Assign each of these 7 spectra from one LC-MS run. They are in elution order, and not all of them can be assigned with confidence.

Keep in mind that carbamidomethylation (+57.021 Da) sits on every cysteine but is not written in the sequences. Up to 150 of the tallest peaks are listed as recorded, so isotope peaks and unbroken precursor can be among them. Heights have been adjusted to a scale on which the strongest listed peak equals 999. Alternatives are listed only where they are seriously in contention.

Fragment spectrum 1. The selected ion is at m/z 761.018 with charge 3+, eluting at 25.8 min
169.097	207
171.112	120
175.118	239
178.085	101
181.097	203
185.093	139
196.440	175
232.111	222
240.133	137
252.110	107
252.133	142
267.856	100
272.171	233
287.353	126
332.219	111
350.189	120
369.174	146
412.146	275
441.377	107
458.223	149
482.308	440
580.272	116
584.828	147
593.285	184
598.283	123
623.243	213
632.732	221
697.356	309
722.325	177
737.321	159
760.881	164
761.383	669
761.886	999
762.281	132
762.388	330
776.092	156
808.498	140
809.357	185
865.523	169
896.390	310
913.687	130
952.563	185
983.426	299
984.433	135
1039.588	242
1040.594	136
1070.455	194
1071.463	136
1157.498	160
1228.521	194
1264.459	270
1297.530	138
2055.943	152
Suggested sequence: SAPSTTAPAAPTASSSSSETSTER (0.90)
Modified residues: none
Formula: C90H149N27O42
Intensity explained: 24%
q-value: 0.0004
Explained peaks: 175.12 y1; 240.13 internal APA; 458.22 internal PSTTA; 593.29 y5; 598.28 b7-H2O; 722.33 y6; 809.36 y7; 896.39 y8; 983.43 y9; 984.43 y9 isotope; 1070.46 y10; 1071.46 y10 isotope; 1157.50 y11; 1228.52 y12

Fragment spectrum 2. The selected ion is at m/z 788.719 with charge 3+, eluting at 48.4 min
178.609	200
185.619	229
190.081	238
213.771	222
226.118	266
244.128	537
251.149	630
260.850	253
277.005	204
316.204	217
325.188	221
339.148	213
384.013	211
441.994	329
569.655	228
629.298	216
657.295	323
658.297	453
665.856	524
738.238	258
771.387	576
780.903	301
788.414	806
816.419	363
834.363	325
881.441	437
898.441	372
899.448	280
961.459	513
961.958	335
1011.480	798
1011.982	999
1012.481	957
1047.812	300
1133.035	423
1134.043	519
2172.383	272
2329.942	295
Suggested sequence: VGSVTCEATQ(+0.98)GSQTPVSETLRR (0.85)
Modified residues: deamidation on Q10
Formula: C95H162N30O38S
Intensity explained: 36%
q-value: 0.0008
Explained peaks: 226.12 b3-H2O; 244.13 b3; 325.19 b4-H2O; 665.86 y12 2+; 780.90 y14 2+; 816.42 y15 2+; 1011.48 y18 2+; 1011.98 y18 2+ isotope; 1012.48 y18 2+ 2nd isotope; 1133.04 y21 2+

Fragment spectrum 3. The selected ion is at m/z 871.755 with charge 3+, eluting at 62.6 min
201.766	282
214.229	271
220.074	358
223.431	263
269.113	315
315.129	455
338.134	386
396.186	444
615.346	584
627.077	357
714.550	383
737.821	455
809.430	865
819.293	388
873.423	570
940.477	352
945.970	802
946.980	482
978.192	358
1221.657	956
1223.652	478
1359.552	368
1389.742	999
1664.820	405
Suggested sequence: SSASVYQPEMGSPAPAITSHPGVTNK (0.60)
Explained peaks: 315.13 b4-H2O; 615.35 y6; 940.48 y9; 945.97 y19 2+; 1221.66 y12; 1389.74 y14; 1664.82 y17

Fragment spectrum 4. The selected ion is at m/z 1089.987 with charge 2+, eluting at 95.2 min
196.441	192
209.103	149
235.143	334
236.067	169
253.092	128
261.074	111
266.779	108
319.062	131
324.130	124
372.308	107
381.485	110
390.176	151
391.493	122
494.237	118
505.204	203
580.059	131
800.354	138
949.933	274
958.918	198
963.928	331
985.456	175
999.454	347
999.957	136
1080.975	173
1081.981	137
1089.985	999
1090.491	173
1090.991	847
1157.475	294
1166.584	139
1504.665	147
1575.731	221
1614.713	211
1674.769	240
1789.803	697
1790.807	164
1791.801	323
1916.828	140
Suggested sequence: YVSSGAGGAAAQDSLFVADHAY plus a sodium ion in place of a proton (+21.982 Da), site not determined (0.40)
Explained peaks: 209.10 internal HA; 235.14 a2; 253.09 internal DH; 324.13 internal ADH; 390.18 y3; 505.20 y4; 958.92 y20 2+; 963.93 b20 2+; 999.45 b21 2+; 999.96 b21 2+ isotope; 1080.98 p-H2O 2+; 1089.99 p 2+; 1090.49 p 2+ isotope; 1157.48 b13; 1504.67 b16; 1614.71 y16; 1674.77 b18; 1789.80 b19; 1790.81 b19 isotope; 1791.80 b19 2nd isotope; 1916.83 y20

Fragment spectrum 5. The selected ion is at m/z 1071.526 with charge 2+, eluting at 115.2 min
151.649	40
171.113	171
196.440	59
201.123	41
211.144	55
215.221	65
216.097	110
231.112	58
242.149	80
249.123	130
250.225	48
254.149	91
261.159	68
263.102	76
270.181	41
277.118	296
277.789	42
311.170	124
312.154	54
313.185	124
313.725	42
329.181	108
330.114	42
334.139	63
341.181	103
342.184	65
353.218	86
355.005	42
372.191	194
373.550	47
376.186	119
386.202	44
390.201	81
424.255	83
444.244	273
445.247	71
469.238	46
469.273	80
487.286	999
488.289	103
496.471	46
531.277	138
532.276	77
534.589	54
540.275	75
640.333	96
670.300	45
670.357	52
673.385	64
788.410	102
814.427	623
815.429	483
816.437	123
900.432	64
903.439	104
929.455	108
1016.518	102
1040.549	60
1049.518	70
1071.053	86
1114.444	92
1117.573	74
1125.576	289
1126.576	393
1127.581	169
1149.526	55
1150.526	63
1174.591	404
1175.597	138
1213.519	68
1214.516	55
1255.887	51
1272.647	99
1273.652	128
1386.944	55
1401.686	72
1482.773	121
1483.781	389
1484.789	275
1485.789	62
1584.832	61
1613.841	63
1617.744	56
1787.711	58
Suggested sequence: EFIFDASRGTLDDSVPSGVK isolated at M+2 (0.90)
Modified residues: none
Formula: C94H146N24O33
Intensity explained: 31%
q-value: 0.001
Explained peaks: 249.12 a2; 277.12 b2; 334.14 internal FDA; 341.18 internal VPSG; 372.19 b3-H2O; 376.19 internal IFD; 390.20 b3; 469.27 y5-H2O; 487.29 y5; 488.29 y5 isotope; 673.39 y7; 788.41 y8; 903.44 y9; 1016.52 y10; 1117.57 y11; 1174.59 y12; 1175.60 y12 isotope

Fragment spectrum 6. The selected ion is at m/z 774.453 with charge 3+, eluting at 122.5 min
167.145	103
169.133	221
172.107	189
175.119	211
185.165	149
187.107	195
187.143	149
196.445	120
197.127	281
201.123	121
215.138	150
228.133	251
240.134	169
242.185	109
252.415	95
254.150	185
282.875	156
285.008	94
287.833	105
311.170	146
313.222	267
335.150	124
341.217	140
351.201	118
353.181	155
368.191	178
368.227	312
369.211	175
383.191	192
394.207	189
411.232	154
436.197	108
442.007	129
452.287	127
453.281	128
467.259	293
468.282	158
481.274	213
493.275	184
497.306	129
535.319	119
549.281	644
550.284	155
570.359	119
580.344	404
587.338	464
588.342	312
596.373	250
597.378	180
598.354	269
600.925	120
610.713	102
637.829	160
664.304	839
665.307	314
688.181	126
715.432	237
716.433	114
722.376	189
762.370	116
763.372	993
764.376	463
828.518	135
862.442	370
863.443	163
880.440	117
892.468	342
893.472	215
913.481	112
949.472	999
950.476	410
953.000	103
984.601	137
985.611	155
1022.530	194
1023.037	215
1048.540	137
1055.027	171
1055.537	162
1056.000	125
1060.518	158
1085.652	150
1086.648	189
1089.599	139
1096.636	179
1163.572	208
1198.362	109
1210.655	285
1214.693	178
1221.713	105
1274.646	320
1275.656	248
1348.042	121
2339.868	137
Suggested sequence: TVTVLLLFGAPALFIVCVTER isolated at M+2 (0.35)
Explained peaks: 175.12 y1; 201.12 b2; 664.30 y5; 665.31 y5 isotope; 763.37 y6; 764.38 y6 isotope

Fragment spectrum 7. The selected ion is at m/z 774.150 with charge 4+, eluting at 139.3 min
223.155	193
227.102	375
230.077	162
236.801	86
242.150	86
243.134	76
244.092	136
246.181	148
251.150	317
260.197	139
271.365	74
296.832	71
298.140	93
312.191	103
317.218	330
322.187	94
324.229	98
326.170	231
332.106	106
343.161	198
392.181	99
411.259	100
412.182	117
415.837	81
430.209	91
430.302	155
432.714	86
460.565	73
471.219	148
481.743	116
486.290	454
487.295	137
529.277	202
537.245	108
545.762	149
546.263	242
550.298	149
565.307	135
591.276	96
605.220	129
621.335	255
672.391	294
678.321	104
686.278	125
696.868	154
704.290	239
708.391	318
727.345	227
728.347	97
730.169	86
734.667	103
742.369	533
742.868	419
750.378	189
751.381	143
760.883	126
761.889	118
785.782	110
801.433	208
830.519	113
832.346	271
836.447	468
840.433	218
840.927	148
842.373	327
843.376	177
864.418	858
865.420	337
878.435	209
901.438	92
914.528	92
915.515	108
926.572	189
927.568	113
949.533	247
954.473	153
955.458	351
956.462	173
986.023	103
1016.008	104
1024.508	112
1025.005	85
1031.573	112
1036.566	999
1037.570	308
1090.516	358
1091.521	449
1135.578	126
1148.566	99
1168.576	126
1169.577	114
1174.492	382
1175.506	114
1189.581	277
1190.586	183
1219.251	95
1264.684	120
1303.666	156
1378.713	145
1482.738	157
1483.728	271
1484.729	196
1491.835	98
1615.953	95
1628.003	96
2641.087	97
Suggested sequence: HLLNSPTDPFNRQPLTESMLESVPELK isolated at M+1 (0.90)
Modified residues: none
Formula: C136H218N36O44S
Intensity explained: 12%
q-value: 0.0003
Explained peaks: 223.16 a2; 251.15 b2; 260.20 y2; 486.29 y4; 487.30 y4 isotope; 565.31 b5; 672.39 y6; 760.88 b13 2+; 801.43 y7; 878.44 b8; 1024.51 b18 2+; 1025.01 b18 2+ isotope

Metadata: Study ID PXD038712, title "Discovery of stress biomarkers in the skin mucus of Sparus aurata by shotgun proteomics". This one is from Sparus aurata. Gilthead seabream were exposed to mild and more intense levels of different stressors (overcrowding, repeated net-handling, hypoxia) in triplicate tanks, with four fish per tank sampled. Skin mucus proteomes were profiled by shotgun proteomics to find minimally invasive stress biomarkers and stress-related pathway changes. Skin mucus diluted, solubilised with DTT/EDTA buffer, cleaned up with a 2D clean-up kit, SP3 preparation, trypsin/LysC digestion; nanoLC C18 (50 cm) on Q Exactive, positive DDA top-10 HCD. Sample details: material: skin mucus; treatment: hypoxia. Proteolysis: trypsin. The mass spectrometer used for acquisition was Q Exactive.